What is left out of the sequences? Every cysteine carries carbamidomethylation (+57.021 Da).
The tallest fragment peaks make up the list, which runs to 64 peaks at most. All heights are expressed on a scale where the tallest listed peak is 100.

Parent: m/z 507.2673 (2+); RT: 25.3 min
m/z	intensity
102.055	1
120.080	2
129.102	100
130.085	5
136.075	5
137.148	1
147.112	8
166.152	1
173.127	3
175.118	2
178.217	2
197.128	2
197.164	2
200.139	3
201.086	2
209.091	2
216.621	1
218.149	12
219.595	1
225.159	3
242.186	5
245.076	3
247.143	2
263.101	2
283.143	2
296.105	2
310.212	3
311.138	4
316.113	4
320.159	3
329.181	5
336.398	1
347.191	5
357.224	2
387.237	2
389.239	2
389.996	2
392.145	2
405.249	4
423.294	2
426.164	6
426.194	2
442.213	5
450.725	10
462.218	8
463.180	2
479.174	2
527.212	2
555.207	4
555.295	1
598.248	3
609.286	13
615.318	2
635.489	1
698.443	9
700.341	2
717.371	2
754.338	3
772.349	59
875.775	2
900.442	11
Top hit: IKYFDEAK
Assignment confidence: 99%
Modifications: none
Theoretical neutral mass: 1012.5229 Da
Mass error: -2.9 ppm
Bonds covered: 7 of 7
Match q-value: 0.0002
From protein: Zinc metalloprotease (Fjoh_1159, A5FKS9)
Protein's organism: Flavobacterium johnsoniae
Neutral mass: 1012.520 Da
Order not shown by the fragments: none
Fragment ions: 102.055 E immonium, 120.080 F immonium, 129.102 y1-H2O, 130.085 y1-NH3, 136.075 Y immonium, 147.112 y1, 200.139 y2-H2O, 201.086 EA internal, 218.149 y2, 225.159 b2-NH3, 242.186 b2, 245.076 DE internal, 263.101 FD internal, 283.143 YF-CO internal, 311.138 YF internal, 316.113 DEA internal, 329.181 y3-H2O, 347.191 y3, 387.237 b3-H2O, 392.145 FDE internal, 405.249 b3, 426.164 YFD internal, 442.213 y7-NH3++, 450.725 y7++, 462.218 y4, 463.180 FDEA internal, 555.207 YFDE internal, 609.286 y5, 754.338 y6-H2O, 772.349 y6, 900.442 y7

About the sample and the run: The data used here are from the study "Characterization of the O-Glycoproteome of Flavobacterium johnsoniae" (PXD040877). The specimen is from Flavobacterium johnsoniae UW101. Sample details: strain: UW101; extract: SDS-PAGE gel bands, trypsin digest. The digestion used trypsin. Tandem mass spectra were obtained on Orbitrap Fusion Lumos.